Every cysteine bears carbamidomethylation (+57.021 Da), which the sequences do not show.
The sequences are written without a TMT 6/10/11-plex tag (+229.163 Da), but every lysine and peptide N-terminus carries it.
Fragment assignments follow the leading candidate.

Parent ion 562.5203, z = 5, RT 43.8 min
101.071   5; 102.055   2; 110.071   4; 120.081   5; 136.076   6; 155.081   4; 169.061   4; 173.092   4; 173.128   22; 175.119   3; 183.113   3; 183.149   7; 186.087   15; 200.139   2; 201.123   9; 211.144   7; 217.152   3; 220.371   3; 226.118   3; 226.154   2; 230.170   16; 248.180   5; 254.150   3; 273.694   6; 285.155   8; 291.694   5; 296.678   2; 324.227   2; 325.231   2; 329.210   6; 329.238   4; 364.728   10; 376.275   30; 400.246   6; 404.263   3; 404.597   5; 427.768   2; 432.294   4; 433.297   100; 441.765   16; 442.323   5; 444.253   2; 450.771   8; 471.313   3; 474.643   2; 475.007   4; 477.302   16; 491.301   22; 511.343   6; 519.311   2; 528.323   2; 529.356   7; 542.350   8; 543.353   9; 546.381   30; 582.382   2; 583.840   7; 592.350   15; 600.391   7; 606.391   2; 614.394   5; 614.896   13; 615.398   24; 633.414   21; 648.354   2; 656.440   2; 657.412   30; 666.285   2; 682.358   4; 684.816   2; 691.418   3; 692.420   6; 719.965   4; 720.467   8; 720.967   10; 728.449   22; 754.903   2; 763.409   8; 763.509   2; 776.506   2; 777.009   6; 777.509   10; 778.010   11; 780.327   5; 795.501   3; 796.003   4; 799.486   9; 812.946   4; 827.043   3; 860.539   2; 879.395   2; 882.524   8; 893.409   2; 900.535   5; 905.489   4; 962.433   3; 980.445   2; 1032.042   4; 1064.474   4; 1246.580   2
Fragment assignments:
ion	m/z
y1 +K	376.28
y2 +G	433.30
y2(2+)	217.15
y3 +L	546.38
y3(2+)	273.69
y4 +S	633.41
y6 +NI	860.54
y12(2+)	763.41
y13(2+) +V	812.95
y15(2+) +GQ	905.49
b1 +V	329.24
b2 +L	442.32
b3 +S	529.36
b4 +A	600.39
b5 +G	657.41
b6 +A	728.45
b7 +A	799.49
b8 +T	900.54
b19(2+)	1032.04
y4-H2O	615.40
y12-NH3(2+)	754.90
b3-H2O	511.34
b4-H2O	582.38
b8-H2O	882.52
internal-AT-H2O	155.08
internal-AT	173.09
internal-LS-CO	173.13
internal-LS-H2O	183.11
internal-GQ	186.09
internal-LS	201.12
internal-VGQ	285.16
Q immonium	101.07
E immonium	102.06
H immonium	110.07
whole tag	230.17
First choice: VLSAGAATVGQVGNLDHENISLGK
Confidence: high
PTMs: only the fixed ones
Mass error: +3.7 ppm
Matched intensity: 56%
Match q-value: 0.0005
Source protein: Large ribosomal subunit protein uL2 (rplB, A0A6P1ZCN1)
Residues: 184-207
Protein's organism: Oceanidesulfovibrio marinus

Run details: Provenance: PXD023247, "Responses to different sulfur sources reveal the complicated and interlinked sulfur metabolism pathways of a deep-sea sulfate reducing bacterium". The analysed material came from Oceanidesulfovibrio marinus. Recorded for this sample: run type: fraction series; strain: CS1; material: cells. Proteolysis was carried out with trypsin. MS2 spectra: HCD, acquired on Q Exactive Plus.